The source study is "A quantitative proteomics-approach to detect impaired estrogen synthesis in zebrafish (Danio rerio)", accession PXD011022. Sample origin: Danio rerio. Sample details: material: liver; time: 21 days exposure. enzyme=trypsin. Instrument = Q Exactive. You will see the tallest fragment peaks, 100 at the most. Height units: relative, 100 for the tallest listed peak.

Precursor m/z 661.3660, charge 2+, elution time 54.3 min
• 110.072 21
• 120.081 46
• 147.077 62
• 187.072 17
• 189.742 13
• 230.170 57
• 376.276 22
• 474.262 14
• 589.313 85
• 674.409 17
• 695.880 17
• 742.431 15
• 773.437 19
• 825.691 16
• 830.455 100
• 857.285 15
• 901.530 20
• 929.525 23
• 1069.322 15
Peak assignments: 120.081 is imm(F) | 147.077 is y1 | 230.170 is tag ion | 589.313 is b4 | 773.437 is b6 | 830.455 is b7 | 901.530 is a8 | 929.525 is b8
Proposed peptide: [+229.1629]-GTNSIAGVFVQ
How sure: 99%
Other contenders: none in contention
Modifications: a TMT 6/10/11-plex tag on the N-terminus | Error: -5.0 ppm | Cleavages seen: 5 of 10 | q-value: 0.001 | Organism: Danio rerio | Neutral mass: 1320.717 Da | Cleavage: one end was not made by the enzyme | Residues the ladder does not order: G1-S4, I5-A6, F9-V10